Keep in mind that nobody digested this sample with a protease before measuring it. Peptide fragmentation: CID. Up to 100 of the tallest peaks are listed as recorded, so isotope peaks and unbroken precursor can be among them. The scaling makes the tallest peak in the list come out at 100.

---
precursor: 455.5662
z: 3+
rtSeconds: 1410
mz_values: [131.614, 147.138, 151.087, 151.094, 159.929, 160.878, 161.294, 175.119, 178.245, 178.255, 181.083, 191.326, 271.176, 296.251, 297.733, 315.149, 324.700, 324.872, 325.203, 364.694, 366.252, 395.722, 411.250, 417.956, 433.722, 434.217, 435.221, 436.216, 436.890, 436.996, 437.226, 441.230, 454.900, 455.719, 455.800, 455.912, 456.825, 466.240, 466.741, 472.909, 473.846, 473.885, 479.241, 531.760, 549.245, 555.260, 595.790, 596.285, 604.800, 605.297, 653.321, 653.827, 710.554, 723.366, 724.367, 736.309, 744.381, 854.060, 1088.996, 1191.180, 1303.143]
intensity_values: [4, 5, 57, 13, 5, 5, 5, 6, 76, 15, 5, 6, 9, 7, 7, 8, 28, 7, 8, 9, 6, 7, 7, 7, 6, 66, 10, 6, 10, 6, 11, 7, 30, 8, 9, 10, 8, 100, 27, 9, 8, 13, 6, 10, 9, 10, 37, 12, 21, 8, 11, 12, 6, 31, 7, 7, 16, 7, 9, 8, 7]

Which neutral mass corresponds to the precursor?
Mass (neutral) 1363.677 Da, computed as (m/z − 1.00728) × 3.

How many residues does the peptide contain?
Its length is 11 residues.

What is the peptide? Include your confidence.
RVAFRDADMQR, 0.99

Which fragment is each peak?
b_8++ 466.240
y_3 434.217
b_10++ 595.790
b_8++ isotope 466.741
y_10++ 604.800
y_10-NH3++ 596.285
b_9++ 531.760
y_9++ 555.260
y_3 isotope 435.221
y_4 549.245
b_6-NH3++ 364.694
y_10++ isotope 605.297
y_1 175.119

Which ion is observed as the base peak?
The ion b_8++ gives the peak at m/z 466.240; it corresponds to the first 8 residues (RVAFRDAD), charge 2+.

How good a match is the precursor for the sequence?
A theoretical m/z of 455.5666 puts the error at -0.8 ppm.